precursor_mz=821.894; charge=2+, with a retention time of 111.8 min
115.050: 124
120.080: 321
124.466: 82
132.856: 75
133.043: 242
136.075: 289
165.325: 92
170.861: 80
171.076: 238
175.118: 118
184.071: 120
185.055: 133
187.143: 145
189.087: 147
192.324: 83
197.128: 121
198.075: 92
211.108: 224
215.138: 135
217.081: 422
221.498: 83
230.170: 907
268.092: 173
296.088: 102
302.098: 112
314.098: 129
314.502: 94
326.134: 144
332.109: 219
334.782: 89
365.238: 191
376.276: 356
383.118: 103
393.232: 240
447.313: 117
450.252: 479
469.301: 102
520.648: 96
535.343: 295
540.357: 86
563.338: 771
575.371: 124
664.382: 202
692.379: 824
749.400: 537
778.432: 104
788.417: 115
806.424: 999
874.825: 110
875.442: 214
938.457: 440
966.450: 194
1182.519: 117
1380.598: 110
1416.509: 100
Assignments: 806.424 is b6, 230.170 is tag ion, 692.379 is b4, 563.338 is b3, 749.400 is b5, 450.252 is b2, 938.457 is a7, 217.081 is int(TD), 535.343 is a3, 136.075 is imm(Y), 133.043 is imm(C(cam)), 393.232 is b1, 332.109 is int(TDD), 664.382 is a4, 966.450 is b7, 365.238 is a1, 189.087 is int(TD-CO), 187.143 is int(TL-CO), 215.138 is int(TL), 314.098 is int(TDD-H2O), 115.050 is int(GG), 197.128 is int(TL-H2O), 1182.519 is b9, 788.417 is b6-H2O, 1380.598 is b11-H2O, 778.432 is a6
Proposed peptide: [TMT6plex]-YGLEGGC[Carbamidomethyl]TDDTLL
How sure: 0.99
Modifications: a TMT 6/10/11-plex tag on the N-terminus and carbamidomethylation on C7 | Elemental formula: C67[13C]4H112N15[15N]O26S | Theoretical neutral mass: 1641.7759 Da | Backbone bonds with an ion: 8 of 12 | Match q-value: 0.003 | From protein: Adiponectin receptor protein 1 (ADIPOR1, Q96A54) | Location: 363-375 | Species: Homo sapiens | Observed mass: 1641.773 Da | Order not fixed by the main ion series: T8-D9, D10-L13

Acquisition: Material from Homo sapiens was analysed. Experimental condition: strain: KKU-213; material: biliary tract cancer cells; extract: whole proteome. Digested with trypsin. MS/MS acquired on Q Exactive.